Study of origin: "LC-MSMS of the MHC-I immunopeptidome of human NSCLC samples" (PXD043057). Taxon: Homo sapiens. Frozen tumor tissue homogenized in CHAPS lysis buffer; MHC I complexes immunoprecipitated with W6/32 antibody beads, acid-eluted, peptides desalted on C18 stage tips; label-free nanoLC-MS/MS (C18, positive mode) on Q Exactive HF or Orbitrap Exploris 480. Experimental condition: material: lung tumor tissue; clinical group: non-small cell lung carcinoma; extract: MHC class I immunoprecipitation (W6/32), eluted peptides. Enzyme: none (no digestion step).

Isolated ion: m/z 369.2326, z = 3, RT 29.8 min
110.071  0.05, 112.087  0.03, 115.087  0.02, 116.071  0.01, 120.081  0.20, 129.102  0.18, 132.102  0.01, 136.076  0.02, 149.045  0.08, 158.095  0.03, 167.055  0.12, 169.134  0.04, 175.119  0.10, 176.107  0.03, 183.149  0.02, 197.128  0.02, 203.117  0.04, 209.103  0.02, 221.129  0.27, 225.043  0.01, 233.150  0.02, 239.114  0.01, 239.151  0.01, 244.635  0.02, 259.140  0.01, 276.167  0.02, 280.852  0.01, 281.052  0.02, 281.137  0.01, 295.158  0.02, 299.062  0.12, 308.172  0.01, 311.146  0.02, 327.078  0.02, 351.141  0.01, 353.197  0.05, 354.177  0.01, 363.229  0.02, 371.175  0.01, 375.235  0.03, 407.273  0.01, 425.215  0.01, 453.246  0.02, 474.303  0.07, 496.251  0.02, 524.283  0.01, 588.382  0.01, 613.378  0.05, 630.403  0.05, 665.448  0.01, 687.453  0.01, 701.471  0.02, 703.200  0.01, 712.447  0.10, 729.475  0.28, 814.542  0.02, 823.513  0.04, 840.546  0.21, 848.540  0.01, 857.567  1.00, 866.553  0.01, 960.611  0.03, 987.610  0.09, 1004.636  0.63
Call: TFKVRVVTR
Probability: 99%
Other possibilities: none close
Mass error: -0.7 ppm
Matched intensity: 71%
Cleavages seen: 8 of 8
Source protein: NmrA-like family domain-containing protein 1 (NMRAL1, Q9HBL8)
Protein's organism: Homo sapiens
Assignments: [(112.087, "Imm-R-17"), (120.081, "Imm-F"), (158.095, "y1-17"), (175.119, "y1"), (221.129, "a2"), (259.140, "y2-17"), (276.167, "y2"), (363.229, "prec-18(3+)"), (375.235, "y3"), (474.303, "y4"), (613.378, "y5-17"), (630.403, "y5"), (712.447, "y6-17"), (729.475, "y6"), (840.546, "y7-17"), (857.567, "y7"), (987.610, "y8-17"), (1004.636, "y8")]